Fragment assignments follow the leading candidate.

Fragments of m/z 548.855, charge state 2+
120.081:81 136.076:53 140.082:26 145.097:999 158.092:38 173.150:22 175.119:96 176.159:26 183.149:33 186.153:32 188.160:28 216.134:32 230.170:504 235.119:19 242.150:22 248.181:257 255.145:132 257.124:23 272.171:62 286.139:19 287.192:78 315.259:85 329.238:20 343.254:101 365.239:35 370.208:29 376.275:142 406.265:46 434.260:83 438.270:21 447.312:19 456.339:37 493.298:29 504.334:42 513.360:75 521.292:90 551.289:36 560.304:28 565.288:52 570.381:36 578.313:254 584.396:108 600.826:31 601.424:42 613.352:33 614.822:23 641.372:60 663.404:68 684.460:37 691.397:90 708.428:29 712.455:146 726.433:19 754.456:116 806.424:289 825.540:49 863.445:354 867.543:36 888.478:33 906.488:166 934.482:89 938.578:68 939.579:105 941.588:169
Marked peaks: 175.119 is y(1)+ | 272.171 is y(2)+ | 641.372 is y(6)+ | 754.456 is y(7)+ | 343.254 is b(1)+ | 456.339 is b(2)+ | 513.360 is b(3)+ | 584.396 is b(4)+ | 712.455 is b(5)+ | 825.540 is b(6)+ | 158.092 is y(1)-NH3+ | 255.145 is y(2)-NH3+ | 315.259 is a(1)+ | 684.460 is a(5)+ | 230.170 is cleaved tag
Ranking: {"(+229.16)-ILGAQLPR": "99%"}
Matched intensity: 27%
Bonds covered: 7 of 7
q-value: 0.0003
From protein: Pyridine nucleotide-disulfide oxidoreductase domain-containing protein 2 (PYROXD2, Q8N2H3)
Location: 211-218
Organism: Homo sapiens
Measured neutral mass: 1095.695 Da
Order taken from the database: none

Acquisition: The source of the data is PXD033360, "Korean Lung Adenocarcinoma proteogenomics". Species of origin: Homo sapiens. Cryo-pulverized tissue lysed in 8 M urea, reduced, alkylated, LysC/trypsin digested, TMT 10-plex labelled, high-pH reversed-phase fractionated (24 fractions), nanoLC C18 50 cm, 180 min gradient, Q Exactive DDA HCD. Experimental condition: material: lung tissue; clinical group: never-smoker lung adenocarcinoma without EGFR or ALK alteration; extract: tryptic peptides, high-pH reversed-phase fraction, global proteome; fraction: 21. The proteins underwent trypsin digestion. How were the spectra acquired? On Q Exactive, using HCD.